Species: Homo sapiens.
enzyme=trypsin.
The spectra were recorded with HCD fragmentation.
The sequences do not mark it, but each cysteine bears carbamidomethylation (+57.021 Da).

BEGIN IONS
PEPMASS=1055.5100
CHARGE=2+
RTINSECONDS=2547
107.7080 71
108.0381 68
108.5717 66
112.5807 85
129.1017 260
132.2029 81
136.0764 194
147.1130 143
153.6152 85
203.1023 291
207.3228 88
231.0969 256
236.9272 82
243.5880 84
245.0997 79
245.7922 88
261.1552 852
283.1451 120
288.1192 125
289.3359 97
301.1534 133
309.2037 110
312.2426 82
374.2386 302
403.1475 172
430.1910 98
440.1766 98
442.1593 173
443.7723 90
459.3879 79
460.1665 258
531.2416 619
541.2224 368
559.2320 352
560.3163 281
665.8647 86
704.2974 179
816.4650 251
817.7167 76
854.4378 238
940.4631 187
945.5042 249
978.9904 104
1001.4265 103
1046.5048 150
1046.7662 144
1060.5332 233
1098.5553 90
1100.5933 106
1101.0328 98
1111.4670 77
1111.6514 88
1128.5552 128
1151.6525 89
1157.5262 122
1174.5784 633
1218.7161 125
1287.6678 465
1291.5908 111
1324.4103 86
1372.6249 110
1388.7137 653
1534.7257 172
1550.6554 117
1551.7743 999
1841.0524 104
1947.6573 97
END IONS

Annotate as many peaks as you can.
147.1130  y(1)
261.1552  y(2)
374.2386  y(3)
560.3163  y(4)
816.4650  y(6)
945.5042  y(7)
1060.5332  y(8)
1174.5784  y(9)
1287.6678  y(10)
1388.7137  y(11)
1551.7743  y(12)
854.4378  y(14)(2+)
940.4631  y(16)(2+)
231.0969  b(2)
288.1192  b(3)
403.1475  b(4)
460.1665  b(5)
559.2320  b(6)
129.1017  y(1)-18
1534.7257  y(12)-17
442.1593  b(5)-18
541.2224  b(6)-18
704.2974  b(7)-18
203.1023  a(2)
531.2416  a(6)
1046.5048  prec-18(2+)
136.0764  immonium Y

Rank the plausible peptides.
TEGDGVYTLNN[Deamidated]EKQWINK
Estimated probability: 98%

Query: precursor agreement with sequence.
Using the theoretical m/z of 1055.5080, one obtains an error of +1.9 ppm.

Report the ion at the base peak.
m/z 1551.7743 corresponds to y(12), i.e. the last 12 residues (YTLNNEKQWINK), charge 1+.